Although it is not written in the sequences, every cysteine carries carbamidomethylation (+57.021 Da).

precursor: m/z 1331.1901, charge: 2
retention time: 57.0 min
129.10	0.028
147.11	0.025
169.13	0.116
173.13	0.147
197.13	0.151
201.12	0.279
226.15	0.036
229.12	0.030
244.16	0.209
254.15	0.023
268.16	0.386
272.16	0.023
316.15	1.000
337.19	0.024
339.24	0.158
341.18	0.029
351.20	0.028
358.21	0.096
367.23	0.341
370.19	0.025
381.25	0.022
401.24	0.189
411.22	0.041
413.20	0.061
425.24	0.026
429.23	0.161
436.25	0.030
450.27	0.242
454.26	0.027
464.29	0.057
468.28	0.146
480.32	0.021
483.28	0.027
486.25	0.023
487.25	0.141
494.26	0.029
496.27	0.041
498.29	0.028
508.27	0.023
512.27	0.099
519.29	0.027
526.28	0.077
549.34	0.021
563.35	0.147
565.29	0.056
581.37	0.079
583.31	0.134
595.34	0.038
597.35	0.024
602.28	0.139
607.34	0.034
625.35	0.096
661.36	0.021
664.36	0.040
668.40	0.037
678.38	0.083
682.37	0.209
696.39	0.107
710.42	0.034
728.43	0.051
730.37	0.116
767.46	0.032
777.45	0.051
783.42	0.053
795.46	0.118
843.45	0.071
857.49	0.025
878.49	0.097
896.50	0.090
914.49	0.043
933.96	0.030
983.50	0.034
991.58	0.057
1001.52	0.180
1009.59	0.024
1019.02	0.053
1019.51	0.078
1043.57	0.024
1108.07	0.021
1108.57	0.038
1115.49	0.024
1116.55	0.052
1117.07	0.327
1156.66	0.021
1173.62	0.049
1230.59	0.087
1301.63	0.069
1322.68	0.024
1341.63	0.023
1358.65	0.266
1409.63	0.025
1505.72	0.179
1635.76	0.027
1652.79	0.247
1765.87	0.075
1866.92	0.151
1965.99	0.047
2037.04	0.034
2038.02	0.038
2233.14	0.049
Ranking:
1) SLDIPVAVTIFFGANDSALKDENPK | 99%
Modified residues: none | Monoisotopic mass: 2660.3697 Da | Matched intensity: 79% | Protein match: Isoamyl acetate-hydrolyzing esterase 1 homolog (IAH1, Q2TAA2) | Location: 75-99 | Organism: Homo sapiens | Observed mass: 2660.366 Da | Order not fixed by the main ion series: S1-L2
Peak annotations: 129.10: y1-18, 147.11: y1, 169.13: internal PV-28, 173.13: a2, 197.13: internal PV, 201.12: b2, 226.15: y2-18, 229.12: internal LD, 244.16: y2, 254.15: internal AVT-18, 268.16: internal PVA, 272.16: internal AVT, 316.15: b3, 341.18: y3-17, 358.21: y3, 367.23: internal PVAV, 381.25: internal IPVA, 401.24: a4, 411.22: b4-18, 425.24: internal DIPV, 429.23: b4, 468.28: internal PVAVT, 486.25: internal LKDE, 487.25: y4, 498.29: a5, 508.27: b5-18, 526.28: b5, 581.37: internal PVAVTI, 602.28: y5, 607.34: b6-18, 625.35: b6, 668.40: a7, 678.38: b7-18, 696.39: b7, 730.37: y6, 767.46: a8, 777.45: b8-18, 795.46: b8, 843.45: y7, 878.49: b9-18, 896.50: b9, 914.49: y8, 933.96: y17(2+), 983.50: y18(2+), 991.58: b10-18, 1001.52: y9, 1009.59: b10, 1019.02: y19(2+), 1019.51: y19(2+) M+1, 1108.07: y21-18(2+), 1108.57: y21-17(2+), 1116.55: y10, 1117.07: y21(2+), 1156.66: b11, 1173.62: y22(2+), 1230.59: y11, 1301.63: y12, 1322.68: parent-17(2+), 1341.63: y13-17, 1358.65: y13, 1505.72: y14, 1635.76: y15-17, 1652.79: y15, 1765.87: y16, 1866.92: y17, 1965.99: y18, 2233.14: y21

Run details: Sample origin: Homo sapiens. Fragmentation technique: HCD.